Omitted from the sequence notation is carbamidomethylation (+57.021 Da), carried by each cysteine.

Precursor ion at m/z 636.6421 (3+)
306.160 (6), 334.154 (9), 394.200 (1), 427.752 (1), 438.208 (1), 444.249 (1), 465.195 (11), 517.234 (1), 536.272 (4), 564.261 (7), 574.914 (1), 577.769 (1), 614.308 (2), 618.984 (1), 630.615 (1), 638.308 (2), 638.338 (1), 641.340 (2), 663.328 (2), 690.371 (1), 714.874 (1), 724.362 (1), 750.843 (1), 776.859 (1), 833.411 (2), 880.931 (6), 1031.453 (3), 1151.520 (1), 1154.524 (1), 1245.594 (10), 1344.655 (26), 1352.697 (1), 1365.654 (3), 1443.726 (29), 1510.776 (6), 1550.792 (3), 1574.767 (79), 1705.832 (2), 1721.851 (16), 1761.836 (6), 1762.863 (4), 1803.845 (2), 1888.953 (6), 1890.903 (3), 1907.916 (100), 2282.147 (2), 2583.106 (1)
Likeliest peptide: FWMVVK[hydroxyisobutyryl]EDGHM[Oxidation]VTAR
Conf.: 0.90
Other contenders: none
Formula: C85H130N22O24S2
Calculated mass: 1906.9070 Da
Explained intensity: 79%
Cleavages seen: 7 of 14
Protein's organism: Mus musculus
Residues the ladder does not order: E7-D8, G9-R15
Peak annotations: {"y7++": 394.200, "y9": 1031.453, "y10": 1245.594, "y11": 1344.655, "y12": 1443.726, "y13": 1574.767, "y14++": 880.931, "b2": 334.154, "b3": 465.195, "b4": 564.261, "b5": 663.328, "a2": 306.160, "a4": 536.272, "precursor": 1907.916}

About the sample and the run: organism=Mus musculus. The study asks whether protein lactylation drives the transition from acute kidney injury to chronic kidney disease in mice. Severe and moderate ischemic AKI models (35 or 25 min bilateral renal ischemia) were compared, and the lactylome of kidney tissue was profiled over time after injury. Recorded for this sample: material: kidney. Protein cleavage by trypsin. The data come from timsTOF Pro. These are deconvoluted peaks, so an ion of higher charge, the precursor included, can appear at its 1+ m/z.